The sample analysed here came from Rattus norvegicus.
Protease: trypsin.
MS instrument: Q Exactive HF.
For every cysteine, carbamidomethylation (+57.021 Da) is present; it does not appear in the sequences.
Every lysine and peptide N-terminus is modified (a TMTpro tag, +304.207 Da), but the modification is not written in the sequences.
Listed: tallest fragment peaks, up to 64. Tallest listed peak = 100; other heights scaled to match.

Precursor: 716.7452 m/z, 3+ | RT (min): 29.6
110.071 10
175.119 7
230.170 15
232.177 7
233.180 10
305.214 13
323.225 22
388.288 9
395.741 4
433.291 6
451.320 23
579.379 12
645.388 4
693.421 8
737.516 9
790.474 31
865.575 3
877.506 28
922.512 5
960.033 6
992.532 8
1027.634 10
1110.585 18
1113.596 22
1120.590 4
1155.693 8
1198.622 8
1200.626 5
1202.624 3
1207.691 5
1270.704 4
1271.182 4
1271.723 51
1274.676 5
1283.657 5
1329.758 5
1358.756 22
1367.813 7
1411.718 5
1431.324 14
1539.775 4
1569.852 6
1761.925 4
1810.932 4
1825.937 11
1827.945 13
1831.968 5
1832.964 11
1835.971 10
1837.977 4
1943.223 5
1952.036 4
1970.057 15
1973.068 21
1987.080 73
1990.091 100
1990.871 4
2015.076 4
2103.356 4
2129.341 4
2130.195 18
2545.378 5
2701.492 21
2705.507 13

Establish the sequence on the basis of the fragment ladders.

For precursor m/z 716.7452 and charge 3+: neutral mass 2147.214 Da.

Start at 19.018 (water plus a proton) and follow the y series from the C-terminus:
y1 451.320: +432.302 = K(+304.21)
y2 579.379: +128.059 = Q
y3 693.421: +114.042 = N
y4 790.474: +97.053 = P
y5 877.506: +87.032 = S
y6 992.532: +115.026 = D
y7 1120.590: +128.058 = Q
y8 1283.657: +163.067 = Y
y9 1411.718: +128.061 = Q
Last y ion to MH+: 736.50 = K(+304.21) with the terminal +304.21

b ladder from the N-terminus, baseline proton = 1.007:
b1 737.516: +736.509 = K(+304.21) with the terminal +304.21
b2 865.575: +128.059 = Q
b? 1271.723: +406.148 = a gap (residues unknown)
b? 1358.756: +87.033 = S
b? 1569.852: +211.096 = a gap (could be N + P, in either order)
From the final b ion to the full peptide (MH+, water subtracted): 560.36 = a gap (could be K(+304.21) + Q, in either order)

We match the spectrum to KQYQDSPNQK, calculated mass 2147.216 Da.

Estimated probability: 0.99
Peak annotations:
305.214 → tag ion
395.741 → y4²⁺
433.291 → b2²⁺
451.320 → y1
579.379 → y2
693.421 → y3
737.516 → b1
790.474 → y4
865.575 → b2
877.506 → y5
992.532 → y6
1120.590 → y7
1271.723 → b5
1283.657 → y8
1358.756 → b6
1411.718 → y9
1569.852 → b8